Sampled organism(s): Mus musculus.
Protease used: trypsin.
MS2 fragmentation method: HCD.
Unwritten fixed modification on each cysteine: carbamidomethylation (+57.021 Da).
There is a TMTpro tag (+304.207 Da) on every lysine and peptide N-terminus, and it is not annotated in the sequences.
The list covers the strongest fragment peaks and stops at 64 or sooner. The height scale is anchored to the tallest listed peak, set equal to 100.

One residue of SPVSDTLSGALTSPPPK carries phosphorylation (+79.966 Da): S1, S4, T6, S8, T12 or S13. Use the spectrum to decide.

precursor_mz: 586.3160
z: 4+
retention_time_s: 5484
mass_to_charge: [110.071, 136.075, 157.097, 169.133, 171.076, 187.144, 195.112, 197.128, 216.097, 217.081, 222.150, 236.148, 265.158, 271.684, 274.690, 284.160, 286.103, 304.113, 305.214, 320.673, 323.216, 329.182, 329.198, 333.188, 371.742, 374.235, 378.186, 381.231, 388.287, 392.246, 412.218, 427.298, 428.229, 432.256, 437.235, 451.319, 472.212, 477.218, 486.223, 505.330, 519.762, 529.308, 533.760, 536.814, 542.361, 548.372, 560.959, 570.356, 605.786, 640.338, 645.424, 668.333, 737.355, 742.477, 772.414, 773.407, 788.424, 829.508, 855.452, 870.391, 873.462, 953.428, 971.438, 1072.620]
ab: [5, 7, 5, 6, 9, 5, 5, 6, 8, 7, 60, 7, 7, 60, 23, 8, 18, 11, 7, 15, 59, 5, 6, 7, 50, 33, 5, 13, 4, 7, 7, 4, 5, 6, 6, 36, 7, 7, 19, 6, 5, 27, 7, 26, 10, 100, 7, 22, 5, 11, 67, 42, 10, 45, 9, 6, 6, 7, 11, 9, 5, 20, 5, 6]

Assigned site S1: S(ph)PVSDTLSGALTSPPPK. Putting the modification on S1 matches b1 at 472.212 and b3 at 668.333; putting it on S4 does not. Placement on S1 fits b1 at 472.212, b3 at 668.333 and b5 at 870.391; placement on T6 does not. On the basis of b1 at 472.212, b3 at 668.333 and b5 at 870.391, the site that fits is S1, not S8.

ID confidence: very strong
Assignments:
internal PV-CO: 169.133
internal PP: 195.112
internal PV: 197.128
internal SGA: 216.097
internal DT: 217.081
y2++: 274.690
internal PVS: 284.160
internal SDT-H2O: 286.103
internal SDT: 304.113
cleaved tag: 305.214
y3++: 323.216
internal LSGA: 329.182
y4++: 371.742
y1: 451.319
b1: 472.212
y2: 548.372
b3-H3PO4: 570.356
a3: 640.338
y3: 645.424
b3: 668.333
b4-H2O: 737.355
y4: 742.477
b5-H3PO4: 772.414
y5: 829.508
b5: 870.391
b6-H3PO4: 873.462
b6-H2O: 953.428
b6: 971.438